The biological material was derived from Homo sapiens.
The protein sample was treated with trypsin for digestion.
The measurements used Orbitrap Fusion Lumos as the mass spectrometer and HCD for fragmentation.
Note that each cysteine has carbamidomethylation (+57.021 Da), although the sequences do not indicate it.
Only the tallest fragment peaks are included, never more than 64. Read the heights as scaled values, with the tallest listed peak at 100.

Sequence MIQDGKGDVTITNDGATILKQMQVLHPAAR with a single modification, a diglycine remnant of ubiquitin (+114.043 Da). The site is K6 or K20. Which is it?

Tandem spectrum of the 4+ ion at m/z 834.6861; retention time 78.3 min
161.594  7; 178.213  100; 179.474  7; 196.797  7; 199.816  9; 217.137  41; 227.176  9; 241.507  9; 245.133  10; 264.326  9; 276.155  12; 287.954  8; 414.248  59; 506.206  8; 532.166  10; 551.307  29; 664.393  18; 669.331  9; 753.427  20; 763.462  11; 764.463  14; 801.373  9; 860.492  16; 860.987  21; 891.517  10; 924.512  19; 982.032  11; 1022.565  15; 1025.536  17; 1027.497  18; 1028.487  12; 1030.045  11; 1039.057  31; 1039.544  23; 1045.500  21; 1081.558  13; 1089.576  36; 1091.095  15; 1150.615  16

K20 is the site: MIQDGKGDVTITNDGATILK[GG]QMQVLHPAAR. Looking at y18²⁺ at 1039.057, b10 at 1045.500 and y19²⁺ at 1089.576, the match is with K20, not with K6.

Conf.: firm, 99%
Interpreted peaks: 217.14 is a2, 227.18 is int(IL), 245.13 is b2, 276.16 is y5²⁺, 414.25 is y4, 551.31 is y5, 664.39 is y6, 753.43 is y12²⁺, 763.46 is y7, 860.49 is y14²⁺, 860.99 is y14²⁺ iso1, 891.52 is y8, 924.51 is y16²⁺, 982.03 is y17²⁺, 1022.57 is y9, 1027.50 is b10-H2O, 1028.49 is b10-NH3, 1030.05 is y18-H2O²⁺, 1039.06 is y18²⁺, 1045.50 is b10, 1089.58 is y19²⁺, 1150.62 is y10